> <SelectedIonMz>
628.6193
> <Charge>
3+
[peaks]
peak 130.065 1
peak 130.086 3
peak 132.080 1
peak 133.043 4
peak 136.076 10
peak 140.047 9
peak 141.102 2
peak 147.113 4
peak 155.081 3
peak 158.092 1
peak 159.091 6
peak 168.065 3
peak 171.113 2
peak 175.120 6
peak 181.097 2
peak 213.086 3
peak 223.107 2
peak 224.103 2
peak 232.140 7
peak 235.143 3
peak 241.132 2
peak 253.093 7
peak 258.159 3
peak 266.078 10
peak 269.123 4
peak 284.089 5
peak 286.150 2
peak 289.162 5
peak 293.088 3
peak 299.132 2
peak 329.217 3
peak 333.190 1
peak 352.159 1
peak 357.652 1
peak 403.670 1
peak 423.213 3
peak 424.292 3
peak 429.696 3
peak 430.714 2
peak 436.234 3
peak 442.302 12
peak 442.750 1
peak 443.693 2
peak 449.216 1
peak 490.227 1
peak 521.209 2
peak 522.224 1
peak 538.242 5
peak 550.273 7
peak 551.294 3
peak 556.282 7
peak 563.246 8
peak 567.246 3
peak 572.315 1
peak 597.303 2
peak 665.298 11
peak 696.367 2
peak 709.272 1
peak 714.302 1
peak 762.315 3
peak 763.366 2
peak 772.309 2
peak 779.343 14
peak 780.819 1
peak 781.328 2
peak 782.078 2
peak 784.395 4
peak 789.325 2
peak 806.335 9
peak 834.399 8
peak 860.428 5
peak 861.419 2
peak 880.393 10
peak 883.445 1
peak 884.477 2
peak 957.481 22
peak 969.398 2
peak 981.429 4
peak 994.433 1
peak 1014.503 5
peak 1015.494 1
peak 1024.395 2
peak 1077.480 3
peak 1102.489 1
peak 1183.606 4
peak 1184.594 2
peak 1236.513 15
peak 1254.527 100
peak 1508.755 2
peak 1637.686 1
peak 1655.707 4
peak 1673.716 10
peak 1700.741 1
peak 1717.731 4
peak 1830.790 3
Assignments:
158.092: y1-NH3
159.091: imm W
175.120: y1
232.140: y2
258.159: a2
269.123: int(PNG)
286.150: b2
289.162: y3
352.159: int(VHD)
423.213: b3
436.234: y4
443.693: b8-NH3²⁺
449.216: int(VHDP)
538.242: b4
550.273: y5
665.298: y6
762.315: y7-NH3
779.343: y7
789.325: b7-NH3
880.393: y8
981.429: y9
Ranking: {"WVHDPNGPTTNDNFGGR": 0.99}
Elemental formula: C81H114N26O27
Monoisotopic mass: 1882.8347 Da
Error: +0.7 ppm
Share of listed intensity explained: 22%
Bonds covered: 12 of 16
From protein: 5'-AMP-activated protein kinase subunit beta-1 (NEMVEDRAFT_v1g192874, A7SRX9)
Location: 125-141
Protein's organism: Nematostella vectensis

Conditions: The sample was obtained from Nematostella vectensis. The peptides come from proteins digested with trypsin. The mass spectrometer was Q Exactive. Processing: isotope clusters collapsed and converted to charge 1; other peaks left as measured.